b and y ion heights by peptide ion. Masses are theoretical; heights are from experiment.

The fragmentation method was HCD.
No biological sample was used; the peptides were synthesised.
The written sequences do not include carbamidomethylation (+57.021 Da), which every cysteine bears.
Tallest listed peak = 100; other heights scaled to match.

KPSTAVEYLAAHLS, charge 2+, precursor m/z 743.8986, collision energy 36
- 110.071 100 [immonium H]
- 1131.604 26 [b(11)]
- 356.193 20 [y(3)]
- 226.155 18 [b(2)]
- 634.835 16 [b(12)++]
- 876.446 8 [b(8)]
- 1060.567 8 [b(10)]
- 427.230 7 [y(4)]
- 498.267 6 [y(5)]
- 485.272 5 [b(5)]
- 495.269 5 [b(9)++]
- 584.340 5 [b(6)]
- 713.383 5 [b(7)]
- 989.530 5 [b(9)]
- 611.351 4 [y(6)]
- 691.377 4 [b(13)++]
- 774.414 4 [y(7)]
- 903.457 4 [y(8)]
- 219.134 3 [y(2)]
- 530.787 3 [b(10)++]
- 1002.525 3 [y(9)]
- 1174.610 3 [y(11)]
- 1261.642 3 [y(12)]
- 1358.695 3 [y(13)]
- 313.187 2 [b(3)]
- 414.235 2 [b(4)]
- 438.727 2 [b(8)++]
- 566.306 2 [b(11)++]
- 679.851 2 [y(13)++]
- 1073.563 2 [y(10)]

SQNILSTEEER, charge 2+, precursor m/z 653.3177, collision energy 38
- 863.411 100 [y(7)]
- 216.098 81 [b(2)]
- 750.326 73 [y(6)]
- 1090.537 47 [y(9)]
- 330.141 41 [b(3)]
- 976.495 24 [y(8)]
- 175.119 23 [y(1)]
- 304.162 20 [y(2)]
- 663.294 14 [y(5)]
- 433.204 10 [y(3)]
- 443.225 7 [b(4)]
- 562.247 5 [y(4)]

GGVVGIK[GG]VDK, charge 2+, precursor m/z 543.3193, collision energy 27
- 773.452 100 [y(6)]
- 214.119 42 [b(3)]
- 872.520 41 [y(7)]
- 436.764 31 [y(7)++]
- 603.346 18 [y(4)]
- 716.430 13 [y(5)]
- 313.187 11 [b(4)]
- 486.298 7 [y(8)++]
- 361.208 6 [y(3)]
- 262.140 5 [y(2)]
- 370.208 5 [b(5)]
- 147.113 3 [y(1)]
- 483.293 3 [b(6)]
- 514.809 2 [y(9)++]
- 725.430 2 [b(7)]
- 824.499 2 [b(8)]
- 939.526 2 [b(9)]
- 387.229 1 [y(6)++]
- 971.588 1 [y(8)]

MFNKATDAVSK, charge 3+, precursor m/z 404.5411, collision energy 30
- 234.145 100 [y(2)]
- 691.362 61 [y(7)]
- 404.250 51 [y(4)]
- 519.277 40 [y(5)]
- 620.325 36 [y(6)]
- 147.113 32 [y(1)]
- 333.213 30 [y(3)]
- 467.254 16 [y(9)++]
- 279.116 14 [b(2)]
- 410.232 11 [y(8)++]
- 540.788 11 [y(10)++]
- 521.254 9 [b(4)]
- 819.457 7 [y(8)]
- 592.291 6 [b(5)]
- 261.131 3 [b(4)++]
- 933.500 3 [y(9)]
- 202.629 2 [y(4)++]
- 296.649 2 [b(5)++]
- 310.666 2 [y(6)++]